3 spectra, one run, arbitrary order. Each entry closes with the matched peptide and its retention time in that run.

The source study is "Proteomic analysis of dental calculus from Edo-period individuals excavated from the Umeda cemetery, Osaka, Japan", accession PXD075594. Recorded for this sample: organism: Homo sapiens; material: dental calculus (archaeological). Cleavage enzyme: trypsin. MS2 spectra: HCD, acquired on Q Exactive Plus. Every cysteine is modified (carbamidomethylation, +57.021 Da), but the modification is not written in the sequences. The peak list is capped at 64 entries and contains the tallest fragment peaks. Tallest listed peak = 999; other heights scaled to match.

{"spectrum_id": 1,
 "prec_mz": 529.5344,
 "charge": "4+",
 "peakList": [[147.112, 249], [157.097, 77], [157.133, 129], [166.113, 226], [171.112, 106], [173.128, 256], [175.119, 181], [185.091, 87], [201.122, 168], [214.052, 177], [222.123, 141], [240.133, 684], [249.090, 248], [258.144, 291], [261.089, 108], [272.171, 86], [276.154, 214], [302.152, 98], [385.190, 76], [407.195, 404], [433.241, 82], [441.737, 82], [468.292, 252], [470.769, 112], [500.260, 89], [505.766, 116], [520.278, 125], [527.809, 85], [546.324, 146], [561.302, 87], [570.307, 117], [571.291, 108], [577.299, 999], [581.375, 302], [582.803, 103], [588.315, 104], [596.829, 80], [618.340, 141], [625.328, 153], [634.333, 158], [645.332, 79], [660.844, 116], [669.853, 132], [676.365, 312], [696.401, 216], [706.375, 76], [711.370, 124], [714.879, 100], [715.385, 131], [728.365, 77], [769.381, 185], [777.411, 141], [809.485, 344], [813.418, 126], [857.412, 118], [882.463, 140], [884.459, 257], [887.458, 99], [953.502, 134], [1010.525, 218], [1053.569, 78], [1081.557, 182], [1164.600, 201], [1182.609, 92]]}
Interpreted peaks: 147.11 y(1) +K; 276.15 y(2) +E; 407.20 y(3) +M; 520.28 y(4) +I; 577.30 y(5) +G; 676.37 y(6) +V; 777.41 y(7) +T; 258.14 b(2) +Q[Deamidated]K; 570.31 b(10)²⁺; 634.33 b(12)²⁺ +AG; 669.85 b(13)²⁺ +A; 887.46 y(9)-H2O; 240.13 b(2)-H2O; 561.30 b(10)-H2O²⁺; 625.33 b(12)-H2O²⁺; 660.84 b(13)-H2O²⁺; 711.37 b(14)-H2O²⁺; 157.10 VG internal; 171.11 GI internal; 173.13 TV-CO internal; 201.12 TV internal; 261.09 ME internal; 302.15 GIM internal
Peptide: Q[Deamidated]KPGQ[Deamidated]SRLELAGATVGIMEK, 0.90
Retention time: 81.0 min

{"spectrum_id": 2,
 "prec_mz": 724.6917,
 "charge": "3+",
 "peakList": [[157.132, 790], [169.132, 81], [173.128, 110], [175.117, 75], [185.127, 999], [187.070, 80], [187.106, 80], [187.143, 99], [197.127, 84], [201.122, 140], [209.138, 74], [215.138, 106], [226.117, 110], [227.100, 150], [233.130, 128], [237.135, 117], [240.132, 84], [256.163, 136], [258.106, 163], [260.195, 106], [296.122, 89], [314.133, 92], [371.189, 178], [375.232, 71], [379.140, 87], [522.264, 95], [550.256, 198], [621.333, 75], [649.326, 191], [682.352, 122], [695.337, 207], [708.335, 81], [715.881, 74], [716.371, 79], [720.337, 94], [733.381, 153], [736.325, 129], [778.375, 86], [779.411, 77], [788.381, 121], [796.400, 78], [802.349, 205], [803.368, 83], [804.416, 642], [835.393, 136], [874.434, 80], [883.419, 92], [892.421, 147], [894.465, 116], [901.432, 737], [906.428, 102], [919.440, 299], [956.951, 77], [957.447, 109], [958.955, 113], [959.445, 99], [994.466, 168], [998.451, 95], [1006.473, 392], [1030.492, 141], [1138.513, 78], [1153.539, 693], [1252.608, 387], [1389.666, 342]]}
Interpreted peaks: 375.23 y(3) +RIS; 733.38 y(6) +TQE; 804.42 y(7) +A; 919.44 y(8) +N[Deamidated]; 1006.47 y(9) +S; 1153.54 y(10) +F; 1252.61 y(11) +V; 1389.67 y(12) +H; 695.34 y(12)²⁺; 788.38 y(14)²⁺ +SV; 901.43 y(16)²⁺ +PE; 994.47 y(18)²⁺ +AD; 185.13 b(2) +LA; 256.16 b(3) +A; 371.19 b(4) +D; 720.34 b(14)²⁺; 201.12 y(2)-H2O; 892.42 y(16)-H2O²⁺; 157.13 a(2); 187.07 AD internal; 187.11 SV internal; 209.14 VH-CO internal; 227.10 PE internal; 237.14 VH internal; 258.11 QE internal; 296.12 PES-H2O internal; 314.13 PES internal; 550.26 PESVH internal; 649.33 PESVHV internal
Peptide: LAADPESVHVFSN[Deamidated]ATQERIS, 0.99
Retention time: 85.0 min

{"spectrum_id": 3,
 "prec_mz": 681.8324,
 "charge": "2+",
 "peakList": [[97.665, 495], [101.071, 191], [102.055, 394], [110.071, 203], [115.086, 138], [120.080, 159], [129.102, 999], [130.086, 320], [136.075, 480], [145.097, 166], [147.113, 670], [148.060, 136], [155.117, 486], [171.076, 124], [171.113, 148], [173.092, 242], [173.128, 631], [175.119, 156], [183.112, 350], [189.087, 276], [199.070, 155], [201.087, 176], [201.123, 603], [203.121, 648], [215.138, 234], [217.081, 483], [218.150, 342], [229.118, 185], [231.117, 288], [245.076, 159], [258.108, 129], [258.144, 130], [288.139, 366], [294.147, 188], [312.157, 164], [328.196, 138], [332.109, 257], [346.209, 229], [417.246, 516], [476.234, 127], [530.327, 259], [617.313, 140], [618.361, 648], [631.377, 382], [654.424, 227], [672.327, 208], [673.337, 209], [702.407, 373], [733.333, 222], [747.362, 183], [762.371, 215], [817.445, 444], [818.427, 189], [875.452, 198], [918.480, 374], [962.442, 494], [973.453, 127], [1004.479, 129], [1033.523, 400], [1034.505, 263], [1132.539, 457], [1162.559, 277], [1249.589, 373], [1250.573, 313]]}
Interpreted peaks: 147.11 y(1) +K; 476.23 y(4) +AQ[Deamidated]E; 733.33 y(6) +EQ; 962.44 y(8) +TQ; 1132.54 y(10) +GI; 231.12 b(2) +VM; 288.14 b(3) +G; 129.10 y(1)-H2O; 130.09 y(1)-NH3; 258.14 y(2)-H2O; 203.12 a(2); 101.07 imm Q; 102.06 imm E
Peptide: VMGITQEQAQ[Deamidated]EK, 0.95
Retention time: 40.4 min